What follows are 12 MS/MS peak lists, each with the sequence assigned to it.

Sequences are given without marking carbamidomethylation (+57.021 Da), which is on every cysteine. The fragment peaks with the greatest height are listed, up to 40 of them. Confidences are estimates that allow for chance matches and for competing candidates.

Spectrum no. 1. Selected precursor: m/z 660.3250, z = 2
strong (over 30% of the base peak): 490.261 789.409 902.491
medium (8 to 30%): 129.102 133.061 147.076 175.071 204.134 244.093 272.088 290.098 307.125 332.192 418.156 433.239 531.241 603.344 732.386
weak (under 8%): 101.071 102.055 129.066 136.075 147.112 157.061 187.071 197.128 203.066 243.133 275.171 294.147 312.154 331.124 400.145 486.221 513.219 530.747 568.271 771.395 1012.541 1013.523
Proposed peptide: SSEQVGVGLGSDGK
Conf.: 90%
Runners-up: none found
Calculated mass: 1318.6365 Da; Error: -0.8 ppm; Intensity explained: 40%; Bond coverage: 5 of 13; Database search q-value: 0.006; Taxon: Danio rerio
Assigned peaks:
- 789.409: y9
- 175.071: b2
- 204.134: y2
- 147.076: a2
- 129.102: y1-H2O
- 531.241: b5
- 732.386: y8
- 771.395: y9-H2O
- 101.071: imm(Q)
- 147.112: y1
- 102.055: imm(E)
- 157.061: b2-H2O

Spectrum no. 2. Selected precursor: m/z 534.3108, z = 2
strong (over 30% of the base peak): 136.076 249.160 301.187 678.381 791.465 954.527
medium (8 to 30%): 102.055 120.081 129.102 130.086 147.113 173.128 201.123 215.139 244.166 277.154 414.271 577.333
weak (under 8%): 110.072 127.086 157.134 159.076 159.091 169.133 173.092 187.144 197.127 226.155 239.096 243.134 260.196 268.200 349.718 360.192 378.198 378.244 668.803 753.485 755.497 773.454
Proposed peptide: IYLTYLGPK
Conf.: 99%
Runners-up: none found
Calculated mass: 1066.6063 Da; Error: +0.7 ppm; Intensity explained: 81%; Bond coverage: 8 of 8; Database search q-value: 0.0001; Taxon: Danio rerio
Assigned peaks:
- 136.076: imm(Y)
- 791.465: y7
- 249.160: a2
- 954.527: y8
- 678.381: y6
- 301.187: y3
- 277.154: b2
- 215.139: int LT
- 129.102: y1-H2O
- 414.271: y4
- 244.166: y2
- 147.113: y1
- 577.333: y5
- 130.086: y1-NH3
- 226.155: y2-H2O
- 197.127: int LT-H2O
- 773.454: y7-H2O
- 187.144: int LT-CO

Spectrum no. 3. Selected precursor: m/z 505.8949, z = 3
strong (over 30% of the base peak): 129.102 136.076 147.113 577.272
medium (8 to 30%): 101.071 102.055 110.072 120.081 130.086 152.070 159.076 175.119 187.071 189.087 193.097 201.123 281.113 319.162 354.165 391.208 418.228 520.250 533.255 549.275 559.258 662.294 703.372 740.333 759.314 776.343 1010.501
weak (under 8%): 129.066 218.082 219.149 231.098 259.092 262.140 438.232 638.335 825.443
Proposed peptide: RYAEGYNEDVGDK
Conf.: 99%
Runners-up: none found
Calculated mass: 1514.6638 Da; Error: -0.6 ppm; Intensity explained: 71%; Bond coverage: 10 of 12; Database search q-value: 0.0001; Taxon: Danio rerio
Assigned peaks:
- 136.076: imm(Y)
- 577.272: b5
- 129.102: y1-H2O
- 147.113: y1
- 319.162: y3
- 102.055: imm(E)
- 130.086: y1-NH3
- 740.333: b6
- 418.228: y4
- 533.255: y5
- 776.343: y7
- 662.294: y6
- 520.250: b4
- 187.071: int EG
- 549.275: a5
- 391.208: b3
- 759.314: y7-NH3
- 559.258: b5-H2O
- 159.076: int EG-CO
- 262.140: y2

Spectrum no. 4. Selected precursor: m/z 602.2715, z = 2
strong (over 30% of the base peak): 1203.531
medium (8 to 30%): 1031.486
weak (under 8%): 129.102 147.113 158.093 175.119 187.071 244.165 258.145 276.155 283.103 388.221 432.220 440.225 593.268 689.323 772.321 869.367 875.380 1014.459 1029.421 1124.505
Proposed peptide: GDRGEAGEAGER
Conf.: 90%
Runners-up: none found
Calculated mass: 1202.5276 Da; Error: +0.7 ppm; Intensity explained: 88%; Bond coverage: 5 of 11; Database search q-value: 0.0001; Taxon: Danio rerio
Assigned peaks:
- 1203.531: p
- 1031.486: y10
- 175.119: y1
- 432.220: y4
- 875.380: y9
- 689.323: y7
- 772.321: b8
- 1014.459: y10-NH3
- 593.268: p-H2O++
- 1029.421: b11
- 158.093: y1-NH3

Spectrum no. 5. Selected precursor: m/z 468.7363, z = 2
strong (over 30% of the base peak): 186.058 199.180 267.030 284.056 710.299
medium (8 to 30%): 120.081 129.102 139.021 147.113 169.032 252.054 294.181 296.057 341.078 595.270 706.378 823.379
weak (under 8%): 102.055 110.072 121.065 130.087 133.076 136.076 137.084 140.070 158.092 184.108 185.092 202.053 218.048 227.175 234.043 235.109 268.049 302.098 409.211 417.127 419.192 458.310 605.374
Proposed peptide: LLDGEDFK
Conf.: 98%
Runners-up: none found
Calculated mass: 935.4600 Da; Error: -2.1 ppm; Intensity explained: 40%; Bond coverage: 6 of 7; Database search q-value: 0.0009; Taxon: Danio rerio
Assigned peaks:
- 199.180: a2
- 710.299: y6
- 294.181: y2
- 147.113: y1
- 129.102: y1-H2O
- 823.379: y7
- 120.081: imm(F)
- 595.270: y5
- 417.127: int DGED
- 130.087: y1-NH3
- 227.175: b2
- 302.098: int DGE
- 409.211: y3
- 102.055: imm(E)

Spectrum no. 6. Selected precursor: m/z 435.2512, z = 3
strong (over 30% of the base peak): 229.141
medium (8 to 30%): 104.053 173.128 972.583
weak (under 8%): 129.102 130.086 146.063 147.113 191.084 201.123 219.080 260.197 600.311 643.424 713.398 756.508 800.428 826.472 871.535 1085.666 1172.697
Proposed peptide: MSITDLNRIIK
Conf.: 99%
Runners-up: none found
Calculated mass: 1302.7330 Da; Error: -0.9 ppm; Intensity explained: 31%; Bond coverage: 8 of 10; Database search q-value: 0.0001; Taxon: Danio rerio
Assigned peaks:
- 972.583: y8
- 104.053: imm(M)
- 1172.697: y10
- 756.508: y6
- 147.113: y1
- 191.084: a2
- 130.086: y1-NH3
- 1085.666: y9
- 871.535: y7
- 129.102: y1-H2O
- 643.424: y5
- 219.080: b2
- 260.197: y2

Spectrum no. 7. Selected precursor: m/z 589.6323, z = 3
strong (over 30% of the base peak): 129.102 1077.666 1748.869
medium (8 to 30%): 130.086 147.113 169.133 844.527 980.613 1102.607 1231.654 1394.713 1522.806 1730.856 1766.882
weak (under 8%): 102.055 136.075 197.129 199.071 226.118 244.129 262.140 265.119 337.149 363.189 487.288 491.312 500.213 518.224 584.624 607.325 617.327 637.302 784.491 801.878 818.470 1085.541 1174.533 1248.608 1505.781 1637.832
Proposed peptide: EDKYEEEIRVLTDK
Conf.: 99%
Runners-up: none found
Calculated mass: 1765.8734 Da; Error: +0.9 ppm; Intensity explained: 50%; Bond coverage: 10 of 13; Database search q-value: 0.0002; Taxon: Danio rerio
Assigned peaks:
- 129.102: y1-H2O
- 1394.713: y11
- 147.113: y1
- 844.527: y7
- 1522.806: y12
- 1766.882: p
- 130.086: y1-NH3
- 1102.607: y9
- 1231.654: y10
- 136.075: imm(Y)
- 1637.832: y13
- 801.878: b13-H2O++
- 607.325: y10-H2O++
- 518.224: b4-H2O
- 1505.781: y12-NH3
- 1174.533: b9-H2O
- 262.140: y2
- 102.055: a1
- 487.288: y8++
- 363.189: y3
- 637.302: b10-H2O++
- 244.129: y2-H2O

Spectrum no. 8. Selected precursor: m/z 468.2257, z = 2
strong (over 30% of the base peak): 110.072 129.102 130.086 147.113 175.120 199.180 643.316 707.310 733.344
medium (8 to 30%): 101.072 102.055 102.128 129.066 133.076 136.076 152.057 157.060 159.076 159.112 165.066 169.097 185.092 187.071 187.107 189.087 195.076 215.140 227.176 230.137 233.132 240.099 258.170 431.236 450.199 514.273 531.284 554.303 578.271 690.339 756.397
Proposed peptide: TTSDGALDR
Conf.: 90%
Runners-up: none found
Calculated mass: 934.4356 Da; Error: +1.3 ppm; Intensity explained: 9%; Bond coverage: 3 of 8; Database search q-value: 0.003; Taxon: Danio rerio
Assigned peaks:
- 175.120: y1
- 733.344: y7
- 531.284: y5
- 185.092: b2-H2O

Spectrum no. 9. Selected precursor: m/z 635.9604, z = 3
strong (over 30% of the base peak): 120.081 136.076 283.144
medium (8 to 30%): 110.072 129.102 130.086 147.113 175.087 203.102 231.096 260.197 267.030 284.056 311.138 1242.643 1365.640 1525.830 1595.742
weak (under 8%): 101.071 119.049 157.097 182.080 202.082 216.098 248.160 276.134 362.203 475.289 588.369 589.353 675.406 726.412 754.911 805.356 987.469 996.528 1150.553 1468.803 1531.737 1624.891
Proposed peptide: YFTESQYNM(+15.99)HSLEIK
Conf.: 99%
Runners-up: none found
Calculated mass: 1904.8615 Da; Error: -1.1 ppm; Intensity explained: 73%; Bond coverage: 7 of 14; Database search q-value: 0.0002; Taxon: Danio rerio
Assigned peaks:
- 136.076: imm(Y)
- 283.144: a2
- 120.081: imm(F)
- 147.113: y1
- 260.197: y2
- 129.102: y1-H2O
- 1595.742: y13
- 110.072: imm(H)
- 1365.640: y11
- 130.086: y1-NH3
- 203.102: int TE-CO
- 231.096: int TE
- 311.138: b2
- 216.098: int SQ
- 726.412: y6
- 589.353: y5
- 1531.737: y13-CH4SO
- 101.071: imm(Q)
- 1150.553: y9

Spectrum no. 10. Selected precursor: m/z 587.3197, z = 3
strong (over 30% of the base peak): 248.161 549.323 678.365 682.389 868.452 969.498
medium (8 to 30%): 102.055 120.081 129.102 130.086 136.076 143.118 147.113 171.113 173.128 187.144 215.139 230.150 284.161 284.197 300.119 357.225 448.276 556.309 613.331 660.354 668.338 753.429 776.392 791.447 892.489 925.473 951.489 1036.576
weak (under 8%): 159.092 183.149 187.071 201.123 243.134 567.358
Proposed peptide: SIRPLDADTIETSITK
Conf.: 99%
Runners-up: none found
Calculated mass: 1758.9363 Da; Error: +0.5 ppm; Intensity explained: 74%; Bond coverage: 12 of 15; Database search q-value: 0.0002; Taxon: Danio rerio
Assigned peaks:
- 678.365: y6
- 868.452: b8
- 682.389: b6
- 969.498: b9
- 549.323: y5
- 248.161: y2
- 951.489: b9-H2O
- 791.447: y7
- 173.128: a2
- 753.429: b7
- 129.102: y1-H2O
- 147.113: y1
- 187.144: int TI-CO
- 660.354: y6-H2O
- 357.225: b3
- 215.139: int TI
- 448.276: y4
- 130.086: y1-NH3
- 102.055: imm(E)
- 230.150: y2-H2O
- 567.358: b5
- 243.134: int IE
- 201.123: b2
- 187.071: int DA

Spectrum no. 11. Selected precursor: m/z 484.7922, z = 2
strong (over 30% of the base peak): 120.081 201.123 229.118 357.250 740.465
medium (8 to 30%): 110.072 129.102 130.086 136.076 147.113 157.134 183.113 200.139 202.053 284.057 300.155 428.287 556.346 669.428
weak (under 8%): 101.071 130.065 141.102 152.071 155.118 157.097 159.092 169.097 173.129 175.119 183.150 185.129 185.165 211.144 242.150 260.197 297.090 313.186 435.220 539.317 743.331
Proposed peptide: DLAIQAPLK
Conf.: 99%
Runners-up: none found
Calculated mass: 967.5702 Da; Error: -0.4 ppm; Intensity explained: 71%; Bond coverage: 7 of 8; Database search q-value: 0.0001; Taxon: Danio rerio
Assigned peaks:
- 201.123: a2
- 740.465: y7
- 357.250: y3
- 229.118: b2
- 147.113: y1
- 669.428: y6
- 129.102: y1-H2O
- 428.287: y4
- 157.134: int LA-CO
- 300.155: b3
- 556.346: y5
- 130.086: y1-NH3
- 185.129: int LA
- 101.071: imm(Q)
- 313.186: int AIQ
- 260.197: y2
- 141.102: int AP-CO
- 169.097: int AP
- 242.150: int IQ
- 183.150: int PL-CO
- 539.317: y5-NH3
- 211.144: int PL

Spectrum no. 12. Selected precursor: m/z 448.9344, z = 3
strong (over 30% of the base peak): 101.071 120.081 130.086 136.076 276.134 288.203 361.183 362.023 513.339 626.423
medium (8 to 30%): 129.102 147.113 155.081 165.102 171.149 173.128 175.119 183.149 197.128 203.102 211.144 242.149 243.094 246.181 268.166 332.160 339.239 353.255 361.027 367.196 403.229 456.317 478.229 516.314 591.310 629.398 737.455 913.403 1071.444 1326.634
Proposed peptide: TTFQLQLGPLVK
Conf.: 99%
Runners-up: none found
Calculated mass: 1343.7813 Da; Error: +0.1 ppm; Intensity explained: 47%; Bond coverage: 8 of 11; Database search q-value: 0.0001; Taxon: Danio rerio
Assigned peaks:
- 120.081: imm(F)
- 513.339: y5
- 626.423: y6
- 101.071: imm(Q)
- 130.086: y1-NH3
- 268.166: int LGP
- 456.317: y4
- 203.102: b2
- 147.113: y1
- 737.455: y7-NH3
- 246.181: y2
- 478.229: b4
- 129.102: y1-H2O
- 332.160: b3-H2O
- 591.310: b5

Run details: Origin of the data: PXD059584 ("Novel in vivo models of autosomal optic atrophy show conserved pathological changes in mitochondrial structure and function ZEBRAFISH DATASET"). Taxon: Danio rerio. The digest was prepared with trypsin. Instrument of acquisition: Q Exactive. Fragment m/z values are singly charged equivalents where a charge could be assigned, and as recorded otherwise.